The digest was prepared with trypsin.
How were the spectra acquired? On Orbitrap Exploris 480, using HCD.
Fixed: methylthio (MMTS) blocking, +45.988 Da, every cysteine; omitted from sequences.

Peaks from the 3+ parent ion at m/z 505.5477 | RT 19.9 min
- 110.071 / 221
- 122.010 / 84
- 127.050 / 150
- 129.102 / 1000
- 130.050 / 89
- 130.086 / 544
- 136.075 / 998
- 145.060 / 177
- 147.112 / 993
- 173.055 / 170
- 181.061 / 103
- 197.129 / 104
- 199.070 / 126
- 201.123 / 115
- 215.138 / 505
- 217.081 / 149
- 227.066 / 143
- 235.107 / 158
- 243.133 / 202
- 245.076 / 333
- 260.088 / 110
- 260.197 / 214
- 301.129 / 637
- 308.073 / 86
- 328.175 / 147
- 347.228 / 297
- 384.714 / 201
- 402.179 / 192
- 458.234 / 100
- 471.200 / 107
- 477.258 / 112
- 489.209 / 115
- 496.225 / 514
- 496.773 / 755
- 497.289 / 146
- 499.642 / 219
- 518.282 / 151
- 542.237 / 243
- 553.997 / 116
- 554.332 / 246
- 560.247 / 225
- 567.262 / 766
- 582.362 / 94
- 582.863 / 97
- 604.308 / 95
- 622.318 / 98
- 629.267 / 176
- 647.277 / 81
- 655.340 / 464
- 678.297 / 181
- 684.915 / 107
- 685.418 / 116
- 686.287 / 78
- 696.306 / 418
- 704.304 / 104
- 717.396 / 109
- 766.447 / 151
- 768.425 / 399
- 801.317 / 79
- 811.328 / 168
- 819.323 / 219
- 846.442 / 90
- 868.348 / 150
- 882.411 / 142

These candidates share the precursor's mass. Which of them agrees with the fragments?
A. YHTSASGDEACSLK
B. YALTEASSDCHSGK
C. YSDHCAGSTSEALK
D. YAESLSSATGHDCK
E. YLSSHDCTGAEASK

A, peptide YHTSASGDEACSLK. Matched b and y ions stand at 15 for A, 2 for B, 2 for C, 2 for D and 1 for E.

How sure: secure
Annotated peaks:
y1	147.112
y2	260.197
y3	347.228
y4	496.225
y5	567.262
y6	696.306
y7	811.328
y8	868.348
b2	301.129
b3	402.179
b4	489.209
b5	560.247
b6	647.277
b7	704.304
b8	819.323
y1-H2O	129.102
y1-NH3	130.086
y6-H2O	678.297
b4-H2O	471.200
b5-H2O	542.237
b6-H2O	629.267
b7-H2O	686.287
b8-H2O	801.317
SG-H2O internal	127.050
SG internal	145.060
GD internal	173.055
SL internal	201.123
DE-CO internal	217.081
DE-H2O internal	227.066
DE internal	245.076
SGD internal	260.088
ACS internal	308.073
H immonium	110.071
Y immonium	136.075